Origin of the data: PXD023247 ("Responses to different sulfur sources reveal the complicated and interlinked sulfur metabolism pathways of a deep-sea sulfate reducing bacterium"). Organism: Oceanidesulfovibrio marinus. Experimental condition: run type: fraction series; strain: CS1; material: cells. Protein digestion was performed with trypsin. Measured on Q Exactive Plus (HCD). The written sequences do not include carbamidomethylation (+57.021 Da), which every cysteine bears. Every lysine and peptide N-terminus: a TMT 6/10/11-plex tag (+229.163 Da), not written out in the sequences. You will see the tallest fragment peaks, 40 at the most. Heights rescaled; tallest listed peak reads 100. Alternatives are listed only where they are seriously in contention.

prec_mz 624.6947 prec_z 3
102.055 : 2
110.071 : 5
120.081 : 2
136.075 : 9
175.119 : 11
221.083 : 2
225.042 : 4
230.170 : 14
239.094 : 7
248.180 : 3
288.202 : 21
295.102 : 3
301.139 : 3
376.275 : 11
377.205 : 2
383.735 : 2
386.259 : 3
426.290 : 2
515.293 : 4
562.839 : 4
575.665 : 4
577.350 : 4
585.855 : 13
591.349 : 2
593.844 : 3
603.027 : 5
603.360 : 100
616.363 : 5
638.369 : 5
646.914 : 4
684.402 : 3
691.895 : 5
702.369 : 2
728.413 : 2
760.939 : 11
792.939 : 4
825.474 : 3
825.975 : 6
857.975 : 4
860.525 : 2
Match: M[Oxidation]LPDKEGPIELR 0.99
Monoisotopic mass: 1871.0592 Da; Cleavages seen: 7 of 11; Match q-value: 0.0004; Species: Oceanidesulfovibrio marinus; Precursor neutral mass: 1871.062 Da; Order not fixed by the main ion series: P3-D4, K5-E6, G7-I9
Fragment ions: 102.055: Imm-E | 175.119: y1+ | 230.170: cleaved tag | 288.202: y2+ | 377.205: b1+ | 426.290: b2-CH4SO+ | 585.855: y8++ | 603.360: precursor-CH4SO+++ | 638.369: b4-CH4SO+ | 684.402: y6+ | 691.895: y10++ | 702.369: b4+ | 728.413: b9++ | 792.939: b10++